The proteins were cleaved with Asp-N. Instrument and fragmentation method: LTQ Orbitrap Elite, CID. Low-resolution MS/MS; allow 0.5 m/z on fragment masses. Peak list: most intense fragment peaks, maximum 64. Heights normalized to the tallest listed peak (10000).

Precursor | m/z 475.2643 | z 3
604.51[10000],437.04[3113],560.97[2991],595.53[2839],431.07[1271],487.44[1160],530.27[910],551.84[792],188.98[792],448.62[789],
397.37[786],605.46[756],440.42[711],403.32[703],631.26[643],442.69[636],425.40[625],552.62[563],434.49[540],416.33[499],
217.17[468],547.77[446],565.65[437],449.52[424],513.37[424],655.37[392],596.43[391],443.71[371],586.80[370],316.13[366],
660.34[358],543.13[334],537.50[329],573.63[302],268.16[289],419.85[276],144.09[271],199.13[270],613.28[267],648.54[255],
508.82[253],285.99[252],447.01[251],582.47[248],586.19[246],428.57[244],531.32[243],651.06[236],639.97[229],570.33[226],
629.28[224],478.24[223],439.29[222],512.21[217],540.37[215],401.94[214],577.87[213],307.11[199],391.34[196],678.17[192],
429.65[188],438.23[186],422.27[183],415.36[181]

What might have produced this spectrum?
DTSFTLKTPKGTK (99%)

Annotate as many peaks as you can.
{"604.51": "y11++", "437.04": "y8++ or y12+++", "560.97": "y10++", "595.53": "y11-H2O++", "431.07": "y12-H2O+++", "487.44": "y9++ or b9-H2O++", "530.27": "y5", "631.26": "y6", "531.32": "y5 iso1"}

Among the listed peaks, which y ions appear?
y5, y6, y10 and y11.

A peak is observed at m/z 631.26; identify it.
That peak, m/z 631.26, is y6: the last 6 residues (TPKGTK), charge 1+.

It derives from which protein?
Histidine--tRNA ligase, mitochondrial (hts1, O43011), residues 83 to 95.

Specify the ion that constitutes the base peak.
That's y11++ at m/z 604.51, in other words the last 11 residues (SFTLKTPKGTK), charge 2+.